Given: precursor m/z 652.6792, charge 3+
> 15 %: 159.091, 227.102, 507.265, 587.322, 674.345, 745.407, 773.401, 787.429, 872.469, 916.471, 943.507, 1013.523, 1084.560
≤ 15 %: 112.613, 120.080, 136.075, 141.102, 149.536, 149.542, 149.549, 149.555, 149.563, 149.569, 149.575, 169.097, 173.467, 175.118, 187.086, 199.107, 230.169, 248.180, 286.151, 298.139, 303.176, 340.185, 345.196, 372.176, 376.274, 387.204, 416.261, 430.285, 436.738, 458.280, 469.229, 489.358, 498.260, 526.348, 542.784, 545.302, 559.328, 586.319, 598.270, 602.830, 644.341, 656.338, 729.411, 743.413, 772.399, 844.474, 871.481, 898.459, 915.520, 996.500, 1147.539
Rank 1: [TMT6plex]-DLEWVAPELEELQR (99%)
Calculated monoisotopic mass: 1955.0203 Da
Precursor error: -2.3 ppm
Share of listed intensity explained: 86%
Bond coverage: 13 of 13
Protein match: Putative FAD binding protein (CTHT_0003860, G0RZR1)
Residues: 518-531
Species: Chaetomium thermophilum
Observed mass: 1955.016 Da
Residues the ladder does not order: none
Peak annotations: 141.102 (AP-CO internal) | 159.091 (immonium W) | 169.097 (AP internal) | 175.118 (y(1)+) | 199.107 (PE-CO internal) | 227.102 (PE internal) | 230.169 (whole tag) | 286.151 (y(2)-NH3+) | 298.139 (APE internal) | 303.176 (y(2)+) | 340.185 (PEL internal) | 345.196 (b(1)+) | 372.176 (ELE internal) | 416.261 (y(3)+) | 430.285 (a(2)+) | 458.280 (b(2)+) | 469.229 (PELE internal) | 498.260 (y(8)-H2O++) | 507.265 (y(8)++) | 542.784 (y(9)++) | 545.302 (y(4)+) | 559.328 (a(3)+) | 587.322 (b(3)+) | 598.270 (PELEE internal) | 656.338 (y(5)-H2O+) | 674.345 (y(5)+) | 745.407 (a(4)+) | 773.401 (b(4)+) | 787.429 (y(6)+) | 844.474 (a(5)+) | 872.469 (b(5)+) | 898.459 (y(7)-H2O+) | 916.471 (y(7)+) | 943.507 (b(6)+) | 996.500 (y(8)-NH3+) | 1013.523 (y(8)+) | 1084.560 (y(9)+)

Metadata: The sample comes from Thermochaetoides thermophila. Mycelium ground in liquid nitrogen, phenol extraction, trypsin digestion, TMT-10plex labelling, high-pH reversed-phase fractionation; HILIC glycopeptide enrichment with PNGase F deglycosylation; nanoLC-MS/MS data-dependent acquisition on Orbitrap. Experimental condition: strain: CGMCC 3.17990; material: mycelium; medium: CCM medium; time: 3 days growth; temperature: 30, 50 and 55 °C mixed in one TMT set; fraction: 6. The peptides result from digestion with trypsin. The peptide ions were fragmented by HCD; the mass spectrometer was Q Exactive Plus.